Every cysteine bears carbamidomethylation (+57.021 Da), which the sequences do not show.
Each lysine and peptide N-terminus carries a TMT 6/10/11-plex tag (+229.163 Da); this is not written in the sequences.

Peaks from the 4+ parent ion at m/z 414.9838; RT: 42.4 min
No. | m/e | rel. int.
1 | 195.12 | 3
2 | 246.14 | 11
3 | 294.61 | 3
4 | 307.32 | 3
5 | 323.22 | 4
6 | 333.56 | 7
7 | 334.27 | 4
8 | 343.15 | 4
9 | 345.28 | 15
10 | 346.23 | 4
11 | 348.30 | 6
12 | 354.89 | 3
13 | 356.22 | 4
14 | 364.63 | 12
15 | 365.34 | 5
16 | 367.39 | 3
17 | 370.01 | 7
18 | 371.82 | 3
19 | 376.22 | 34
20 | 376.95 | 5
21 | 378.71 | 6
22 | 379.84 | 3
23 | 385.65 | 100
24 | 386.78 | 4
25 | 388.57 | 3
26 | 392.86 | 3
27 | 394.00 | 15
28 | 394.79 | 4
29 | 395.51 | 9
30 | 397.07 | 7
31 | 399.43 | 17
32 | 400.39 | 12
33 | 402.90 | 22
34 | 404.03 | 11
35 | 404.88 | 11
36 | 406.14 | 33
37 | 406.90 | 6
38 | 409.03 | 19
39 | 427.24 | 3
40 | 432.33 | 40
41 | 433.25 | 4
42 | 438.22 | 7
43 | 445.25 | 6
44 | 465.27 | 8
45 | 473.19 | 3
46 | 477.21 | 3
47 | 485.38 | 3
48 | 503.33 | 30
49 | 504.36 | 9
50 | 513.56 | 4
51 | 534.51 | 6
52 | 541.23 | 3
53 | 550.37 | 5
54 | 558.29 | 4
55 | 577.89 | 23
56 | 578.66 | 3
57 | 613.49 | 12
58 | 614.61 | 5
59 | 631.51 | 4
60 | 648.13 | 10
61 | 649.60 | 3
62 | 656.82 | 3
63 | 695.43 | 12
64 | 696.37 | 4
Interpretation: SQIHHPPQASVAR
How sure: high
PTMs: only the fixed ones
Chemical formula: C69[13C]4H118N23[15N]O20
Theoretical neutral mass: 1655.9059 Da
Mass error: +0.1 ppm
Bonds covered: 8 of 12
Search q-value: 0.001
From protein: Erbin (ERBIN, Q96RT1)
Measured neutral mass: 1655.906 Da
Identified fragments:
246.14  y2
345.28  y3
432.33  y4
503.33  y5
364.63  y7^2+
445.25  b2
558.29  b3
695.43  b4
577.89  b8^2+
385.65  b8^3+
613.49  b9^2+
427.24  b2-H2O
433.25  y4 isotope
504.36  y5 isotope
696.37  b4 isotope

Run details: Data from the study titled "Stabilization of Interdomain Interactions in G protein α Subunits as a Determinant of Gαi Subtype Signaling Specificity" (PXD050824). The origin of the sample is Homo sapiens. Protease: trypsin. MS2 spectra: CID, acquired on Orbitrap Fusion. Fragment tolerance: 0.5 m/z.